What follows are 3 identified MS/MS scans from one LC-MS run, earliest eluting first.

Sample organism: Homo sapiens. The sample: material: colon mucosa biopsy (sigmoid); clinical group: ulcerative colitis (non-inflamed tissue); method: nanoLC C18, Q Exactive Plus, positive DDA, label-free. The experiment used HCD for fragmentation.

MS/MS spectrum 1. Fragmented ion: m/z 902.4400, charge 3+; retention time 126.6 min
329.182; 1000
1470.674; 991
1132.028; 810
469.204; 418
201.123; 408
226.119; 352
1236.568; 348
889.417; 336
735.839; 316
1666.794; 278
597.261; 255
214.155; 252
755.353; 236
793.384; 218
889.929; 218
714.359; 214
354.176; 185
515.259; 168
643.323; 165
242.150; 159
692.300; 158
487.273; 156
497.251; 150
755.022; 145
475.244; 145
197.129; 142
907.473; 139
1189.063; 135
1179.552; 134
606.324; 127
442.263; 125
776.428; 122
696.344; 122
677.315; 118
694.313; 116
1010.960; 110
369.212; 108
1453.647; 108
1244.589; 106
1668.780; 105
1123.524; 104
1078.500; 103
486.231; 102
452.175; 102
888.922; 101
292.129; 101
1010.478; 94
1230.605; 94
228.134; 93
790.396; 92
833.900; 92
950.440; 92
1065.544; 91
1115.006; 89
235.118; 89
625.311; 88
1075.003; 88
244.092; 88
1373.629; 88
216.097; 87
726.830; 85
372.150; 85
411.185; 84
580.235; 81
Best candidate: TVQLPQQDQPVPHGTQC[+57.0215]LAMGWGR picked at isotope +1
Est. probability: 85%
Close rivals: something else (prob. 15%)
Molecular formula: C116H182N36O35S2
Protein match: Myeloblastin (PRTN3, P24158)
Neutral mass: 2704.298 Da (M+1 peak)
Peak labels: internal PV = 197.129; b2 = 201.123; internal QL-CO = 214.155; internal QD-CO = 216.097; internal PQ = 226.119; internal VQ = 228.134; internal PH = 235.118; internal QL = 242.150; internal QD = 244.092; b3 = 329.182; internal PQQ = 354.176; internal QQD = 372.150; b4 = 442.263; internal PQQD = 469.204; y4 = 475.244; internal PQQDQ = 597.261; y6 = 677.315; internal PQQDQP = 694.313; y13-H2O²⁺ = 726.830; y13²⁺ = 735.839; y7 = 790.396; y15²⁺ = 833.900; y16-H2O²⁺ = 888.922; y16-NH3²⁺ = 889.417; y8 = 950.440; y18-H2O²⁺ = 1010.478; y18-NH3²⁺ = 1010.960; y19-NH3²⁺ = 1075.003; y9 = 1078.500; y20-NH3²⁺ = 1123.524; y20²⁺ = 1132.028; y10 = 1179.552; y11 = 1236.568; y12 = 1373.629; y13-NH3 = 1453.647; y13 = 1470.674; y15 = 1666.794

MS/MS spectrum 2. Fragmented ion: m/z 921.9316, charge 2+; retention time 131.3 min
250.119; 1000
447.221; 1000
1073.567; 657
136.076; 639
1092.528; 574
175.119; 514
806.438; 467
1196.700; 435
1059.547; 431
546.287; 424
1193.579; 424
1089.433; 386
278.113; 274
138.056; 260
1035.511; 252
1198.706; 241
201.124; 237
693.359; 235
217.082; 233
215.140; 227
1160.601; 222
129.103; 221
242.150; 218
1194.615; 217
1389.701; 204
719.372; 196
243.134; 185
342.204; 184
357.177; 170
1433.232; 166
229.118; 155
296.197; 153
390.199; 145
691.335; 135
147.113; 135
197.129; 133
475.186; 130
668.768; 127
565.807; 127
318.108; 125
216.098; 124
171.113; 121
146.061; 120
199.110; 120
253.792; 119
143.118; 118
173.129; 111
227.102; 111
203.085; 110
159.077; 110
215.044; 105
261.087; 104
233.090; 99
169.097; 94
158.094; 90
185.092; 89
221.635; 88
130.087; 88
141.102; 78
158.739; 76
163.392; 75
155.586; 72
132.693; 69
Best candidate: NYGSDLTGGGDLFVGNEK
Est. probability: 99%
Molecular formula: C79H119N21O30
Protein match: Keratin, type I cytoskeletal 20 (KRT20, P35900)
Neutral mass: 1841.849 Da
Peak labels: y1-H2O = 129.103; y1-NH3 = 130.087; Imm-Y = 136.076; y1 = 147.113; internal TG = 159.077; internal LT-H2O = 197.129; internal DL-CO = 201.124; internal LT = 215.140; internal TGG = 216.098; internal DL = 229.118; a2 = 250.119; b2-NH3 = 261.087; b2 = 278.113; b3-NH3 = 318.108; y3 = 390.199; y4 = 447.221; y5 = 546.287; y6 = 693.359; y7 = 806.438; y10 = 1035.511; y11 = 1092.528; y12 = 1193.579

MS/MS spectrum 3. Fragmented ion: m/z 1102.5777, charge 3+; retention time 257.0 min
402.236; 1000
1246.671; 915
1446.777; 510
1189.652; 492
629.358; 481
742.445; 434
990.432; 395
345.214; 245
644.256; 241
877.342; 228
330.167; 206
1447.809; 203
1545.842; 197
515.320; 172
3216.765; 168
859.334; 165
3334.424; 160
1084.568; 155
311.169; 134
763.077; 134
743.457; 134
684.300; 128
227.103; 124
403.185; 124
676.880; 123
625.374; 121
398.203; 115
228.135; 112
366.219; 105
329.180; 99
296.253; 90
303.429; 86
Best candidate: SDVTEESEIISELVQTVSLGGNYLLNIGPTK
Est. probability: 90%
Molecular formula: C144H237N35O53
Protein match: Tissue alpha-L-fucosidase (FUCA1, P04066)
Neutral mass: 3304.711 Da
Peak labels: internal VQ = 228.135; internal VQT-H2O = 311.169; internal VQT = 329.180; internal VTE = 330.167; y3 = 345.214; y4 = 402.236; b4 = 403.185; y5 = 515.320; y6 = 629.358; y7 = 742.445; b8-H2O = 859.334; b8 = 877.342; b9 = 990.432; y11 = 1189.652; y12 = 1246.671; y14 = 1446.777; y15 = 1545.842